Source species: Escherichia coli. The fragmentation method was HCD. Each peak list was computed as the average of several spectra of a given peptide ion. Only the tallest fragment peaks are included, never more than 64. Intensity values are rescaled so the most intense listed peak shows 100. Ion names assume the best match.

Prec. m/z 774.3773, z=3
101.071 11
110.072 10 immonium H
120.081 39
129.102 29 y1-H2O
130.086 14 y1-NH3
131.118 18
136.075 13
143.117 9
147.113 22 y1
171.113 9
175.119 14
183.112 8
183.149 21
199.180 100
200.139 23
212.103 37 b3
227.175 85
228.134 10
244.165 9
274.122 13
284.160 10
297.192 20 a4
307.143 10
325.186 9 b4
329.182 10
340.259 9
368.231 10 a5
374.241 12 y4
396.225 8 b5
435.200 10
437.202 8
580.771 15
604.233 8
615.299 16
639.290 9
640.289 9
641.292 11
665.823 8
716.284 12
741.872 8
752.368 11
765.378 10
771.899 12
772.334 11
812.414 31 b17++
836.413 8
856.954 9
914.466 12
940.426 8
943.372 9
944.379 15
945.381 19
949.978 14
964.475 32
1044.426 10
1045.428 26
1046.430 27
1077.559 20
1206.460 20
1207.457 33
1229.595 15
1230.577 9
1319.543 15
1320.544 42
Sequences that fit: {"GGPLADGIVITPSHNPPE[+79.9663]DGGIK": "fairly high, 90%"}
PTMs: phosphorylation on E18
Molecular formula: C98H158N27O36P
Monoisotopic mass: 2320.1100 Da
Matched intensity: 18%
Species: Escherichia coli